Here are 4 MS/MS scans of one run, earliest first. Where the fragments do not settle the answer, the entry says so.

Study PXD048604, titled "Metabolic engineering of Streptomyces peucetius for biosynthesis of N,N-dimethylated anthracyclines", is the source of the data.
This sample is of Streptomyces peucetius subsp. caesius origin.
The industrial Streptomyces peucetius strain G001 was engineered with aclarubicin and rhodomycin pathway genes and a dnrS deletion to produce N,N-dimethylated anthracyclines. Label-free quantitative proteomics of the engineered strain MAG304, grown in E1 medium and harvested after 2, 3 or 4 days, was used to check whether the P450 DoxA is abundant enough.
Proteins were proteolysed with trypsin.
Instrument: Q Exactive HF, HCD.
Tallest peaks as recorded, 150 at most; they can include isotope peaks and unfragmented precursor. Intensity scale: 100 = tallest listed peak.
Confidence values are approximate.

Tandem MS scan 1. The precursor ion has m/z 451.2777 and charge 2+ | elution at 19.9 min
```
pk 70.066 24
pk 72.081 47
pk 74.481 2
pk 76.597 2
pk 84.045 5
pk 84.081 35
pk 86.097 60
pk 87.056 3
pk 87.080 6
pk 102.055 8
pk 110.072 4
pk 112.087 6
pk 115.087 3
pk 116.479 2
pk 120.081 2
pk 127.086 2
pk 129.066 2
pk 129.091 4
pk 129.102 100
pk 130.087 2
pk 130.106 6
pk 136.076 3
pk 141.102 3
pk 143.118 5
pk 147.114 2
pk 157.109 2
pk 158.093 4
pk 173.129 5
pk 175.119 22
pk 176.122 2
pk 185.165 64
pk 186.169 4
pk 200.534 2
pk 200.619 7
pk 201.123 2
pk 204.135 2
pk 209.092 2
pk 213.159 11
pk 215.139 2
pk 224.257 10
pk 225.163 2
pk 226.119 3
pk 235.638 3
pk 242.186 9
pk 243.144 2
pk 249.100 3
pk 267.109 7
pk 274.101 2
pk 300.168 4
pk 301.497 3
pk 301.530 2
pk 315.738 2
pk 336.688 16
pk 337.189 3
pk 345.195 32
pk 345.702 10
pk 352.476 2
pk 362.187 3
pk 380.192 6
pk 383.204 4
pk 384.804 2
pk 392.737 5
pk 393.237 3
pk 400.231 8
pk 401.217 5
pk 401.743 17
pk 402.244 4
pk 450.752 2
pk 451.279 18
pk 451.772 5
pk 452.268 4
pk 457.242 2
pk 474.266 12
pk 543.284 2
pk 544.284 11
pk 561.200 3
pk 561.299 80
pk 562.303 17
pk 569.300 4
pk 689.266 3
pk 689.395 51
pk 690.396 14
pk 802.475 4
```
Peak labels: 175.12: y1, 474.27: y4, 561.30: y5, 689.40: y6, 802.48: y7, 401.74: y7²⁺, 213.16: b2, 157.11: y1-H2O, 158.09: y1-NH3, 457.24: y4-NH3, 543.28: y5-H2O, 336.69: y6-NH3²⁺, 392.74: y7-H2O²⁺, 185.17: a2, 451.28: precursor²⁺, 242.19: int LK, 274.10: int SEG, 72.08: imm(V), 84.05: imm(E-H2O), 84.08: imm(K-NH3), 86.10: imm(L/I), 102.06: imm(E), 112.09: imm(R-NH3), 176.12: y1 iso1, 186.17: a2 iso1, 337.19: y6-NH3²⁺ iso1, 393.24: y7-H2O²⁺ iso1, 402.24: y7²⁺ iso1, 562.30: y5 iso1, 690.40: y6 iso1
Possible peptides:
- VLKSEGLR (confidence 0.85)
Mods: none | Molecular formula: C39H72N12O12 | Bond coverage: 5 of 7 | Source protein: Carbamoyl phosphate synthase large chain (carB, A0ABY6I2E7) | Order taken from the database: E5-L7

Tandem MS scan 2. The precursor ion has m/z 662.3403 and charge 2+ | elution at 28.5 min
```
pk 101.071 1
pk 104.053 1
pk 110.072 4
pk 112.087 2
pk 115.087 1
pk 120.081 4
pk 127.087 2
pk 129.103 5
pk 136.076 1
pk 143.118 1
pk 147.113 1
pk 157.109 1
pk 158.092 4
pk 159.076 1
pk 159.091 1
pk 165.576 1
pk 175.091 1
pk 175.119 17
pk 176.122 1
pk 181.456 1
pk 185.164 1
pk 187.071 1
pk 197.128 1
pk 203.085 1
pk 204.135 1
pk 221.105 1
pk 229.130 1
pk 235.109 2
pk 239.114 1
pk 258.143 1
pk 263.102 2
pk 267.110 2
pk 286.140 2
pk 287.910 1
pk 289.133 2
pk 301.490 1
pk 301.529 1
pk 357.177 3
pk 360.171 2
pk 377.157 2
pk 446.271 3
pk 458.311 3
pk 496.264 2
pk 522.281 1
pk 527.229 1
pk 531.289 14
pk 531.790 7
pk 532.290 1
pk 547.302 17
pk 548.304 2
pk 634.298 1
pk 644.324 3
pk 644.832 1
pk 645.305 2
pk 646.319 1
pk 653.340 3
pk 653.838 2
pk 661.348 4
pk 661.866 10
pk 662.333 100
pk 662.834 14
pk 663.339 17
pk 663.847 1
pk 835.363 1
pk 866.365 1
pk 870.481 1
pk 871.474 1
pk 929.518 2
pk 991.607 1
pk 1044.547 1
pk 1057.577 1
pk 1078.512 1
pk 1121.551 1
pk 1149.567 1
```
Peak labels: nothing assigned
Possible peptides: no peptide assigned

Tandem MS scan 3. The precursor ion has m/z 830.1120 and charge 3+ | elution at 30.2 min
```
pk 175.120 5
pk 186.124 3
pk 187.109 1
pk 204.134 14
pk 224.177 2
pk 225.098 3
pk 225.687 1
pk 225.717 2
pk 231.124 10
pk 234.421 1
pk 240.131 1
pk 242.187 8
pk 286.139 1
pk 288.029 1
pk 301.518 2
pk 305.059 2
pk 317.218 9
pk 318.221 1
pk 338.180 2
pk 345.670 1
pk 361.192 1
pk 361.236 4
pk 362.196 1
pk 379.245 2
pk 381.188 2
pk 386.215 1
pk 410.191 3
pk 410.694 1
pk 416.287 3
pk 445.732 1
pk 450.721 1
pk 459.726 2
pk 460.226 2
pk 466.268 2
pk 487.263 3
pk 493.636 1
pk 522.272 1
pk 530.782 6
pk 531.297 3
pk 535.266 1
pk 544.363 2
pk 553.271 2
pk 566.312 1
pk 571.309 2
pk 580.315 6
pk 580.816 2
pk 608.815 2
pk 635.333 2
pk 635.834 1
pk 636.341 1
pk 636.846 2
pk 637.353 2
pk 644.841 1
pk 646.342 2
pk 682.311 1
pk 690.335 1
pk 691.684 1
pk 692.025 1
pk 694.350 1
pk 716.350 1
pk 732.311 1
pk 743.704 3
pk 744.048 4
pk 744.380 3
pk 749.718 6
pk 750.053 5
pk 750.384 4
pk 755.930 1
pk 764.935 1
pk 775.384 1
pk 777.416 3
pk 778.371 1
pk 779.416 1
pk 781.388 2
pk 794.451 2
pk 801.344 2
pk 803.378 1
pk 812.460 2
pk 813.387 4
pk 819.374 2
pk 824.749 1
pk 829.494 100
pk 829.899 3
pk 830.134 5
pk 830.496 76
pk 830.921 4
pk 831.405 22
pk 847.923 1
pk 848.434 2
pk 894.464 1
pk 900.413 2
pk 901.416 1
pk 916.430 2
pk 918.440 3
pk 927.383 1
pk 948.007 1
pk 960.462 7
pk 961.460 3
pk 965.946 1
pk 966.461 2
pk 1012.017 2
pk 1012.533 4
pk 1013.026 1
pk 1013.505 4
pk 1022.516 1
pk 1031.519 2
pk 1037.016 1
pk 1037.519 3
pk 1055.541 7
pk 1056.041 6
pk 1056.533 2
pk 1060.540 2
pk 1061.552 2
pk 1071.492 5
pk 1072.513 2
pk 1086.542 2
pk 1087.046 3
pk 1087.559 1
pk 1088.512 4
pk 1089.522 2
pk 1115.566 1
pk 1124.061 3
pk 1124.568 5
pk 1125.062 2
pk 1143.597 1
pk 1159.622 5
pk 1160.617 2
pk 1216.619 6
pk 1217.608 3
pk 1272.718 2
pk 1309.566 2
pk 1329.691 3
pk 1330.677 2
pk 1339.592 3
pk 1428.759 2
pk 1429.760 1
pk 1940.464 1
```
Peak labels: nothing assigned
Possible peptides: none found

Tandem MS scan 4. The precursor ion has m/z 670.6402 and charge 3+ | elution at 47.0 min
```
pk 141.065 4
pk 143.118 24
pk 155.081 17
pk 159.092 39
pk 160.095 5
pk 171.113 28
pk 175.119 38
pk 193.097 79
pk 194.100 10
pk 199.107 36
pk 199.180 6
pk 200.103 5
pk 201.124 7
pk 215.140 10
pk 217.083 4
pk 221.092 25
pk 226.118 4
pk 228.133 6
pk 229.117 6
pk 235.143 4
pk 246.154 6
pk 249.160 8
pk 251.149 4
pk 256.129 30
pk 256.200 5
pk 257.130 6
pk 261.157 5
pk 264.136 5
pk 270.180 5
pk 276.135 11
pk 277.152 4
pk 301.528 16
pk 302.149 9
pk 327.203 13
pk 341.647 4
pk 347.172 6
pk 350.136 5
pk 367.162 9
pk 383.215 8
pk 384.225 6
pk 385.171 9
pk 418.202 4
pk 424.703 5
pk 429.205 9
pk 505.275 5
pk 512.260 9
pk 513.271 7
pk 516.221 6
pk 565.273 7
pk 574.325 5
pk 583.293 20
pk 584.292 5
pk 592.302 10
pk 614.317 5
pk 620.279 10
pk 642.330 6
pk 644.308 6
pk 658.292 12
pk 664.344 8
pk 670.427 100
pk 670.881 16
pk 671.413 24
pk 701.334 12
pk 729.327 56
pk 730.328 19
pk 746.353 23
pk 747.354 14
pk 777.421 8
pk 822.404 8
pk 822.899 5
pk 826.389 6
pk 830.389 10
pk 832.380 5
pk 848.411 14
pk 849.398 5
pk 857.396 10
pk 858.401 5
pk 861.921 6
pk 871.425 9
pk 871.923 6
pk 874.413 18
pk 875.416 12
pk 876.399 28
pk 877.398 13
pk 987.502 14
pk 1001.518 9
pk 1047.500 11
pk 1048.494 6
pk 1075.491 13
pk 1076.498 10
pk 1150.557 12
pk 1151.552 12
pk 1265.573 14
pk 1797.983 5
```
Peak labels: nothing assigned
Possible peptides: none found